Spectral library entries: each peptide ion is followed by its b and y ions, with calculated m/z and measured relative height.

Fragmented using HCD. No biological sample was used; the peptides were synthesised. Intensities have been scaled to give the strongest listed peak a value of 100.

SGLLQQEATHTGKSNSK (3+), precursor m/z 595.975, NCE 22
BEGIN PEAKS
#1 145.061 <3%> (b2)
#2 258.145 <47%> (b3)
#3 371.229 <20%> (b4)
#4 429.725 <3%> (y8²⁺)
#5 480.249 <3%> (y9²⁺)
#6 499.287 <8%> (b5)
#7 515.767 <8%> (y10²⁺)
#8 580.289 <16%> (y11²⁺)
#9 583.794 <1%> (b11²⁺)
#10 620.336 <2%> (y6)
#11 627.346 <3%> (b6)
#12 644.318 <51%> (y12²⁺)
#13 708.347 <100%> (y13²⁺)
#14 721.384 <2%> (y7)
#15 756.389 <5%> (b7)
#16 764.889 <82%> (y14²⁺)
#17 821.431 <6%> (y15²⁺)
#18 849.942 <2%> (y16²⁺)
END PEAKS

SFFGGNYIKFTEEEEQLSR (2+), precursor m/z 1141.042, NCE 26
BEGIN PEAKS
#1 175.119 <18%> (y1)
#2 235.108 <5%> (b2)
#3 262.151 <9%> (y2)
#4 503.294 <33%> (y4)
#5 610.262 <6%> (b6)
#6 632.336 <21%> (y5)
#7 761.379 <19%> (y6)
#8 773.325 <43%> (b7)
#9 886.409 <38%> (b8)
#10 890.421 <32%> (y7)
#11 893.436 <18%> (y14²⁺)
#12 921.947 <16%> (y15²⁺)
#13 950.458 <38%> (y16²⁺)
#14 1014.504 <9%> (b9)
#15 1019.464 <29%> (y8)
#16 1023.992 <67%> (y17²⁺)
#17 1097.526 <5%> (y18²⁺)
#18 1120.512 <88%> (y9)
#19 1161.573 <39%> (b10)
#20 1267.580 <100%> (y10)
#21 1395.675 <98%> (y11)
#22 1508.759 <34%> (y12)
#23 1520.706 <8%> (b13)
END PEAKS

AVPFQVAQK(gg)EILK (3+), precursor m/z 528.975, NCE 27
BEGIN PEAKS
#1 147.113 <7%> (y1)
#2 171.113 <18%> (b2)
#3 260.197 <5%> (y2)
#4 372.734 <1%> (y5²⁺)
#5 373.281 <3%> (y3)
#6 436.764 <2%> (y6²⁺)
#7 502.324 <5%> (y4)
#8 543.293 <7%> (b5)
#9 585.846 <4%> (y9²⁺)
#10 642.361 <1%> (b6)
#11 659.380 <6%> (y10²⁺)
#12 707.906 <100%> (y11²⁺)
#13 744.461 <9%> (y5)
#14 872.520 <7%> (y6)
#15 943.557 <13%> (y7)
#16 1042.625 <7%> (y8)
#17 1170.684 <5%> (y9)
END PEAKS

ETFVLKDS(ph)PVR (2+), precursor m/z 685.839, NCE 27
BEGIN PEAKS
#1 175.119 <30%> (y1)
#2 231.098 <13%> (b2)
#3 371.240 <79%> (y3)
#4 378.166 <46%> (b3)
#5 447.726 <11%> (y7²⁺)
#6 477.234 <33%> (b4)
#7 497.260 <18%> (y8²⁺)
#8 538.238 <23%> (y4)
#9 570.794 <56%> (y9²⁺)
#10 590.318 <16%> (b5)
#11 621.318 <29%> (y10²⁺)
#12 653.265 <31%> (y5)
#13 781.360 <71%> (y6)
#14 833.440 <20%> (b7)
#15 894.444 <100%> (y7)
#16 993.513 <32%> (y8)
#17 1000.439 <5%> (b8)
#18 1140.581 <15%> (y9)
#19 1196.560 <7%> (b10)
END PEAKS

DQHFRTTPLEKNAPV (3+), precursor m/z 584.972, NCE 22
BEGIN PEAKS
#1 215.139 <67%> (y2)
#2 434.250 <67%> (y8²⁺)
#3 443.712 <100%> (b7²⁺)
#4 755.412 <67%> (y13²⁺)
#5 769.889 <67%> (b13²⁺)
#6 867.493 <33%> (y8)
END PEAKS

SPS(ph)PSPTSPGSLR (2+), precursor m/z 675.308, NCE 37
BEGIN PEAKS
#1 175.119 <16%> (y1)
#2 185.092 <18%> (b2)
#3 288.203 <3%> (y2)
#4 352.090 <8%> (b3)
#5 375.235 <2%> (y3)
#6 407.725 <35%> (y8²⁺)
#7 432.257 <2%> (y4)
#8 451.241 <4%> (y9²⁺)
#9 499.767 <5%> (y10²⁺)
#10 529.309 <36%> (y5)
#11 616.341 <25%> (y6)
#12 717.389 <19%> (y7)
#13 814.442 <98%> (y8)
#14 901.474 <36%> (y9)
#15 998.527 <100%> (y10)
END PEAKS

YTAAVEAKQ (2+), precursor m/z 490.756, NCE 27
BEGIN PEAKS
#1 147.076 <39%> (y1)
#2 238.129 <8%> (y4²⁺)
#3 265.118 <54%> (b2)
#4 275.171 <11%> (y2)
#5 336.155 <11%> (b3)
#6 346.208 <13%> (y3)
#7 358.701 <2%> (y7²⁺)
#8 407.193 <13%> (b4)
#9 409.224 <4%> (y8²⁺)
#10 475.251 <27%> (y4)
#11 506.261 <5%> (b5)
#12 574.320 <30%> (y5)
#13 645.357 <33%> (y6)
#14 716.394 <100%> (y7)
#15 817.441 <25%> (y8)
END PEAKS

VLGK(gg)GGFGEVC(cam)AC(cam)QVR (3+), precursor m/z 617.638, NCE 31
BEGIN PEAKS
#1 175.119 <14%> (y1)
#2 213.160 <18%> (b2)
#3 270.181 <2%> (b3)
#4 274.187 <6%> (y2)
#5 281.642 <3%> (y4²⁺)
#6 317.160 <1%> (y5²⁺)
#7 397.176 <18%> (y6²⁺)
#8 402.246 <10%> (y3)
#9 446.710 <6%> (y7²⁺)
#10 480.251 <4%> (b9²⁺)
#11 512.319 <4%> (b4)
#12 562.277 <42%> (y4)
#13 569.341 <2%> (b5)
#14 626.362 <2%> (b6)
#15 633.314 <59%> (y5)
#16 773.430 <6%> (b7)
#17 789.364 <1%> (b14²⁺)
#18 791.367 <5%> (y13²⁺)
#19 793.344 <100%> (y6)
#20 819.877 <20%> (y14²⁺)
#21 830.452 <4%> (b8)
#22 876.419 <9%> (y15²⁺)
#23 892.413 <24%> (y7)
#24 959.495 <26%> (b9)
#25 1021.455 <6%> (y8)
#26 1058.563 <5%> (b10)
#27 1078.477 <12%> (y9)
#28 1225.545 <3%> (y10)
#29 1282.567 <2%> (y11)
#30 1339.588 <13%> (y12)
END PEAKS

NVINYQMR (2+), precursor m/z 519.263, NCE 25
BEGIN PEAKS
#1 175.119 <8%> (y1)
#2 214.119 <50%> (b2)
#3 306.159 <2%> (y2)
#4 327.203 <10%> (b3)
#5 412.708 <3%> (y6²⁺)
#6 434.218 <5%> (y3)
#7 441.246 <1%> (b4)
#8 597.281 <14%> (y4)
#9 711.324 <60%> (y5)
#10 824.408 <100%> (y6)
END PEAKS

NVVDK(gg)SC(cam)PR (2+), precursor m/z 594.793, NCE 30
BEGIN PEAKS
#1 175.119 <4%> (y1)
#2 214.119 <49%> (b2)
#3 272.172 <16%> (y2)
#4 313.187 <12%> (b3)
#5 381.190 <4%> (y5²⁺)
#6 428.214 <2%> (b4)
#7 432.202 <9%> (y3)
#8 438.703 <7%> (y6²⁺)
#9 488.237 <43%> (y7²⁺)
#10 519.234 <27%> (y4)
#11 537.772 <19%> (y8²⁺)
#12 670.352 <3%> (b5)
#13 761.372 <20%> (y5)
#14 876.399 <69%> (y6)
#15 975.468 <100%> (y7)
#16 1074.536 <2%> (y8)
END PEAKS

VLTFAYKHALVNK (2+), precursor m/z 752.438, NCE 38
BEGIN PEAKS
#1 147.113 <54%> (y1)
#2 213.160 <100%> (b2)
#3 261.156 <86%> (y2)
#4 314.207 <36%> (b3)
#5 360.224 <17%> (y3)
#6 405.253 <10%> (y7²⁺)
#7 473.308 <22%> (y4)
#8 480.769 <7%> (b8²⁺)
#9 522.303 <9%> (y9²⁺)
#10 544.345 <26%> (y5)
#11 646.362 <11%> (y11²⁺)
#12 681.404 <48%> (y6)
#13 695.376 <7%> (b6)
#14 809.499 <15%> (y7)
#15 972.562 <13%> (y8)
#16 1031.567 <23%> (b9)
#17 1043.600 <24%> (y9)
#18 1144.651 <11%> (b10)
#19 1190.668 <11%> (y10)
#20 1291.716 <13%> (y11)
END PEAKS

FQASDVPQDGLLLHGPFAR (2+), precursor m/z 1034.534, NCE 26
BEGIN PEAKS
#1 175.119 <5%> (y1)
#2 276.134 <14%> (b2)
#3 347.171 <5%> (b3)
#4 490.277 <5%> (y4)
#5 547.299 <32%> (y5)
#6 549.230 <14%> (b5)
#7 648.299 <36%> (b6)
#8 684.358 <22%> (y6)
#9 710.888 <38%> (y13²⁺)
#10 760.423 <38%> (y14²⁺)
#11 797.442 <11%> (y7)
#12 861.452 <6%> (y16²⁺)
#13 896.971 <19%> (y17²⁺)
#14 910.526 <14%> (y8)
#15 988.437 <14%> (b9)
#16 1080.631 <37%> (y10)
#17 1195.658 <4%> (y11)
#18 1420.770 <100%> (y13)
#19 1519.838 <5%> (y14)
#20 1521.770 <6%> (b14)
END PEAKS